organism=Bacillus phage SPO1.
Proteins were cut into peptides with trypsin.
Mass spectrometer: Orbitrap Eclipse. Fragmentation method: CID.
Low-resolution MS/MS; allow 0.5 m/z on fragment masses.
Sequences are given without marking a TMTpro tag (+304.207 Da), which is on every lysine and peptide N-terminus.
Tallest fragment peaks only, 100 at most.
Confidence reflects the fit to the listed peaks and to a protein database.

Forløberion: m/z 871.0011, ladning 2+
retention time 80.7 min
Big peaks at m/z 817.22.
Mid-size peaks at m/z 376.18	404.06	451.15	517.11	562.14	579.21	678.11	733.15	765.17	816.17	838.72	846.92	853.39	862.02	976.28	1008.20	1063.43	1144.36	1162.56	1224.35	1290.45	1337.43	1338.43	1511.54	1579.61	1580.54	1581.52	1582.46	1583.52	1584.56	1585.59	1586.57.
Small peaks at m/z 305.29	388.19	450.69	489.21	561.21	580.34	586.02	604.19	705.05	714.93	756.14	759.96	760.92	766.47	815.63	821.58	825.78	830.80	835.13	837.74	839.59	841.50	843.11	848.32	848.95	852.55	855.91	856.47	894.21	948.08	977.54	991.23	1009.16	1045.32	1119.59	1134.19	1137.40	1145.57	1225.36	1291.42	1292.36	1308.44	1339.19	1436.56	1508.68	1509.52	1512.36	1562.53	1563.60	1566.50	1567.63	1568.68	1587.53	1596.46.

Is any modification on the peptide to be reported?
No, none to report.

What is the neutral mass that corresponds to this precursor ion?
M = (m/z − 1.00728) × 2 = 1739.988 Da.

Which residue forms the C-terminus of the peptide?
Lysine, K.

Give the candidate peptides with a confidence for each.
VLSENESVQK
Probability correct: 99%
Close rivals: -

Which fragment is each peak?
376.18 a1+
404.06 b1+
451.15 y1+
517.11 b2+
561.21 y2-H2O+
562.14 y2-NH3+
579.21 y2+
580.34 y2+ iso1
604.19 b3+
678.11 y3+
733.15 b4+
765.17 y4+
862.02 precursor-H2O++
894.21 y5+
976.28 b6+
1008.20 y6+
1009.16 y6+ iso1
1063.43 b7+
1137.40 y7+
1144.36 b8-H2O+
1162.56 b8+
1224.35 y8+
1225.36 y8+ iso1
1290.45 b9+
1291.42 b9+ iso1
1337.43 y9+
1338.43 y9+ iso1

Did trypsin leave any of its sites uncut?
None were missed.